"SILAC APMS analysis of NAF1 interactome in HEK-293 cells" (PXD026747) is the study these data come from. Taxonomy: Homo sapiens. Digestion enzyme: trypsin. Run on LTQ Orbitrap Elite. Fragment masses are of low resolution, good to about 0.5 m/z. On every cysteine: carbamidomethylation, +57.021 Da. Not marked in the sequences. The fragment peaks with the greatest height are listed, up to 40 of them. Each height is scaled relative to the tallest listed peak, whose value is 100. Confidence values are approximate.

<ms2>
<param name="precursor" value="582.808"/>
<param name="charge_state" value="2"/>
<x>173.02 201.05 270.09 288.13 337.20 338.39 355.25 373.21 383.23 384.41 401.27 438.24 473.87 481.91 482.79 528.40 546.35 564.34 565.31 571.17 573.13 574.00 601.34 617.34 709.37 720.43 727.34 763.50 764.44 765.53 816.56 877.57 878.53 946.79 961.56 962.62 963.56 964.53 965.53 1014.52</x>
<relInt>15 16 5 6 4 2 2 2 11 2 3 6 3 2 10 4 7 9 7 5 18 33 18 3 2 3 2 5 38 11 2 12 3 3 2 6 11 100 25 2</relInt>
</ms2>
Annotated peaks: [(337.20, "y3+"), (438.24, "y4+"), (601.34, "y5+"), (764.44, "y6+"), (877.57, "y7+"), (964.53, "y8+"), (482.79, "y8++"), (201.05, "b2+"), (288.13, "b3+"), (401.27, "b4+"), (564.34, "b5+"), (727.34, "b6+"), (1014.52, "b9+"), (473.87, "y8-H2O++"), (270.09, "b3-H2O+"), (383.23, "b4-H2O+"), (546.35, "b5-H2O+"), (709.37, "b6-H2O+"), (173.02, "a2+"), (574.00, "prec-H2O++"), (384.41, "b4-H2O+ iso1"), (765.53, "y6+ iso1"), (878.53, "y7+ iso1"), (965.53, "y8+ iso1")]
Peptide call: SISLYYTGEK(+4.03) (very strong)
Elemental formula: C53H77[2H]4N11O18
Calculated mass: 1163.6012 Da
Matched intensity: 81%
Bond coverage: 7 of 9
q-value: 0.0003
Protein match: Nucleolin (NCL, P19338)
Residues the ladder does not order: S1-I2, G8-E9